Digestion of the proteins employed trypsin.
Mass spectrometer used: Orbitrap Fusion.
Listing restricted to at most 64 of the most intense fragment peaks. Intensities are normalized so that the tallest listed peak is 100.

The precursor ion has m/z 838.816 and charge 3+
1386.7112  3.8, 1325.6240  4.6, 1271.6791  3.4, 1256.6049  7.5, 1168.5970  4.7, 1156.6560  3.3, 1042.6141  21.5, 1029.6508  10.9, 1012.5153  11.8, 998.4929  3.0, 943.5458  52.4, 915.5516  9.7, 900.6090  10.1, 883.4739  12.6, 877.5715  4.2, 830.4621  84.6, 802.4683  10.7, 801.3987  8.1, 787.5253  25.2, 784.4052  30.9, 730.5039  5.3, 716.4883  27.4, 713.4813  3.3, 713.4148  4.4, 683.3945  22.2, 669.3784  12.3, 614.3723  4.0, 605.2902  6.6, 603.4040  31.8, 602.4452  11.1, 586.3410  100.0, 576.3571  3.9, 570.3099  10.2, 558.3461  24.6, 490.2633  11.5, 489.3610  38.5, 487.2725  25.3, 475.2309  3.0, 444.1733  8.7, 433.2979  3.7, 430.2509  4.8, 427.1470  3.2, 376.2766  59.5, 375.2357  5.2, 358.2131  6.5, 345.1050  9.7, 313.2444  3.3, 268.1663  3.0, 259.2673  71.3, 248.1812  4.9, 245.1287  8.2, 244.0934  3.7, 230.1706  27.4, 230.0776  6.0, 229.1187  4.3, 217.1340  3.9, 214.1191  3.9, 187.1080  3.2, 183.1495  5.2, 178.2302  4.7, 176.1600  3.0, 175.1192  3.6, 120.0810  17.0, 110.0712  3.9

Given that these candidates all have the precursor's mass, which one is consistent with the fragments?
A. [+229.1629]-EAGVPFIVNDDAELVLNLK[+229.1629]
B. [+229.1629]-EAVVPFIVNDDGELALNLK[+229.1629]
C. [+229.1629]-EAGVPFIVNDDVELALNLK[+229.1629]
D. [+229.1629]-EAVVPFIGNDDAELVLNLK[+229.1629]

C.

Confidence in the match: 0.99
Matched peaks: imm(F) (120.0810); VN internal (214.1191); PF-CO internal (217.1340); VE internal (229.1187); ND internal (230.0776); cleaved tag (230.1706); PF internal (245.1287); NDD internal (345.1050); PFI internal (358.2131); y1 (376.2766); b2 (430.2509); VNDD internal (444.1733); b3 (487.2725); y2 (489.3610); a4 (558.3461); b4 (586.3410); y3 (603.4040); b5 (683.3945); y4 (716.4883); y5 (787.5253); a6 (802.4683); b6 (830.4621); y6 (900.6090); a7 (915.5516); b7 (943.5458); y7 (1029.6508); b8 (1042.6141); b9 (1156.6560); b10 (1271.6791); b11 (1386.7112)